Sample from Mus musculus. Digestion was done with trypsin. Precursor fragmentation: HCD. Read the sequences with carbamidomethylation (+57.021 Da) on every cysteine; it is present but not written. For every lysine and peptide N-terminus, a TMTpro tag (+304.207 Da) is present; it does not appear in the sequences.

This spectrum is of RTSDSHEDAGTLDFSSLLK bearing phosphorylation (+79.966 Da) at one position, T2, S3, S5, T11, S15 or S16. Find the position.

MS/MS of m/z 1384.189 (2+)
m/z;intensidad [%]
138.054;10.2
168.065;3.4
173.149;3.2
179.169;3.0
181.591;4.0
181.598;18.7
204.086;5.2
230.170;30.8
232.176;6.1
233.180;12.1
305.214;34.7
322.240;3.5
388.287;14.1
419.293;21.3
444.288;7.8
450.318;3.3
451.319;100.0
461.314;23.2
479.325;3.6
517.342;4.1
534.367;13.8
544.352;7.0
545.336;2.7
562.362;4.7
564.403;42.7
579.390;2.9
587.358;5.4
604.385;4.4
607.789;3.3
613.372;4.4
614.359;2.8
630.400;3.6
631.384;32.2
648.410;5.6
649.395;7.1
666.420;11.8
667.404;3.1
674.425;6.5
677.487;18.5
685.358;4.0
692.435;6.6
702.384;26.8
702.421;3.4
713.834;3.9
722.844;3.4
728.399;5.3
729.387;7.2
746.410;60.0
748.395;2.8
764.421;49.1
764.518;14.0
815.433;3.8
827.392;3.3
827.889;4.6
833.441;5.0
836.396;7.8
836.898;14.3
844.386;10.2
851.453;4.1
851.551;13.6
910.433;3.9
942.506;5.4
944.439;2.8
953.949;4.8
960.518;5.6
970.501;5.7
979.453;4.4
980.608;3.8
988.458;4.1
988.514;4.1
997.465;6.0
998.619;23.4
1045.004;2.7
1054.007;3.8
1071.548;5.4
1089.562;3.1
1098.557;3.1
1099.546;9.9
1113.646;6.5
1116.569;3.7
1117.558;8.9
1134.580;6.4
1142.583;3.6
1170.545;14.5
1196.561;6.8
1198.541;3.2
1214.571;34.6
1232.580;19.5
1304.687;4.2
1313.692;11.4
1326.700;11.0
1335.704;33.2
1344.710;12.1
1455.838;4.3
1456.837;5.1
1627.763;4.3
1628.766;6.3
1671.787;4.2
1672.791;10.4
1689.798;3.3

The answer is T11, corresponding to RTSDSHEDAGT[+79.9663]LDFSSLLK. When tested against y5 at 851.551, y6 at 998.619 and y7 at 1113.646, the placement at T11 holds and the placement at S15 does not. On the basis of y4 at 764.518, y5 at 851.551 and y6 at 998.619, the site that fits is T11, not S16. Ion(s) b5 at 851.453, b7 at 1117.558 and b8 at 1232.580: match for T11, no match for S5.

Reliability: good, 90%
Alternatives: RTSDS[+79.9663]HEDAGTLDFSSLLK - speculative, 5%
Annotation, assuming the first: 451.319: y1, 564.403: y2, 677.487: y3, 764.518: y4, 851.551: y5, 998.619: y6, 1113.646: y7, 461.314: b1, 562.362: b2, 649.395: b3, 764.421: b4, 851.453: b5, 988.514: b6, 1117.558: b7, 1232.580: b8, 980.608: y6-H2O, 544.352: b2-H2O, 545.336: b2-NH3, 631.384: b3-H2O, 746.410: b4-H2O, 833.441: b5-H2O, 970.501: b6-H2O, 1099.546: b7-H2O, 1214.571: b8-H2O, 1671.787: b13-H3PO4, 836.396: b13-H3PO4^2, 534.367: a2, 960.518: a6, 1089.562: a7, 305.214: cleaved tag, 836.898: b13-H3PO4^2 13C